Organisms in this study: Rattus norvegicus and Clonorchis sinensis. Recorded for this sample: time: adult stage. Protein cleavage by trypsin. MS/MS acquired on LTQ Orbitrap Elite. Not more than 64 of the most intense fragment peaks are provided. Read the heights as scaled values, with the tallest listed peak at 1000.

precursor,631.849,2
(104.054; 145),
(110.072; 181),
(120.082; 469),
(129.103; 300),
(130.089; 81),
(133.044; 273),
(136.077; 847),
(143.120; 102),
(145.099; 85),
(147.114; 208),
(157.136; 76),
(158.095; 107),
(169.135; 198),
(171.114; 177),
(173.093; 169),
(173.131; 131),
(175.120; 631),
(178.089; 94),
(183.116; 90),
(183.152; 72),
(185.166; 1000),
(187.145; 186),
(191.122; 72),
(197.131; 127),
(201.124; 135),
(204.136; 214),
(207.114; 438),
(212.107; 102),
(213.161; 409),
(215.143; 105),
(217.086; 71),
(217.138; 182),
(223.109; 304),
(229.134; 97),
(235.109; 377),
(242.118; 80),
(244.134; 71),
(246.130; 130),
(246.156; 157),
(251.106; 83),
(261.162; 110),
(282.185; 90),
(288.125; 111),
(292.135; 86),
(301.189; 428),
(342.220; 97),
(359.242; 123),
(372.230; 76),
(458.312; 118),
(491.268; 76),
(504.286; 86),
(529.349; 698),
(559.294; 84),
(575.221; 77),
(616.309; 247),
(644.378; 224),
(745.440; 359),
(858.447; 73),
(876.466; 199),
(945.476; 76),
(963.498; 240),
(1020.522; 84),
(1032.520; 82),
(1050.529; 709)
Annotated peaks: {"175.120": "y1+ +R", "246.156": "y2+ +A", "359.242": "y3+ +L", "458.312": "y4+ +V", "529.349": "y5+ +A", "644.378": "y6+ +D", "876.466": "y8+ +MT", "963.498": "y9+ +S", "1050.529": "y10+ +S", "213.161": "b2+ +VL", "158.095": "y1-NH3+", "229.134": "y2-NH3+", "1032.520": "y10-H2O+", "282.185": "b3-H2O+", "185.166": "a2+", "104.054": "immonium M"}
Possible sequences:
- VLSSMTDAVLAR, 99%
PTMs: none | Formula: C53H95N15O18S | Backbone bonds with an ion: 9 of 11 | Source protein: Ornithine transcarbamylase, mitochondrial (Otc, P00481) | Residues: 130-141 | Protein's organism: Rattus norvegicus | Precursor neutral mass: 1261.683 Da